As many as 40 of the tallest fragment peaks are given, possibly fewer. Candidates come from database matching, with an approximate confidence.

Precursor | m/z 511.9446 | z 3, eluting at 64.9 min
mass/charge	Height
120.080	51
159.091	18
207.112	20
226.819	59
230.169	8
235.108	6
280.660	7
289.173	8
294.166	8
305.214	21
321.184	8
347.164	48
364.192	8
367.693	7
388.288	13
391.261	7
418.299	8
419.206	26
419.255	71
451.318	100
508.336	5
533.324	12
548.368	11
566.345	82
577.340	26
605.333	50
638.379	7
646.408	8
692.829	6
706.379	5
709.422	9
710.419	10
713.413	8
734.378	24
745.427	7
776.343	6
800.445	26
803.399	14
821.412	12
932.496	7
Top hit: [+304.2071]-NWESFDK[+304.2071] (0.99)
Chemical formula: C58[13C]14H106N12[15N]4O20; Calculated mass: 1532.8120 Da; Error: -0.0 ppm; Share of listed intensity explained: 65%; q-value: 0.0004; Protein match: Urocanate hydratase (hutU, Q6MJM2); Precursor neutral mass: 1532.812 Da; Residues the ladder does not order: none
Annotated peaks: 451.318 -> y1, 566.345 -> y2, 713.413 -> y3, 800.445 -> y4, 419.255 -> b1, 605.333 -> b2, 734.378 -> b3, 821.412 -> b4, 803.399 -> b4-H2O, 391.261 -> a1, 577.340 -> a2, 706.379 -> a3, 207.112 -> internal SF-CO, 235.108 -> internal SF, 120.080 -> immonium F, 159.091 -> immonium W, 305.214 -> cleaved tag

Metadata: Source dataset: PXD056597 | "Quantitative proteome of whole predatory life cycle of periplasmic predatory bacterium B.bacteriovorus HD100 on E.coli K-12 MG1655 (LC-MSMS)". Sample source (organism): Bdellovibrio bacteriovorus HD100. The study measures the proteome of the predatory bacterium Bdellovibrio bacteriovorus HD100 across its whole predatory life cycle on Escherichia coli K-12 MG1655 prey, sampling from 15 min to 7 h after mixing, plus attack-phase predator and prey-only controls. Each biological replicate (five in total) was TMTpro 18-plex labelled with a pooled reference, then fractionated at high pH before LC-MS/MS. The sample: strain: HD100 and K-12 MG1655; material: cell pellet; genotype: wild type; medium: Ca/HEPES buffer. The enzyme used for digestion was trypsin. Data were collected on Orbitrap Fusion Lumos.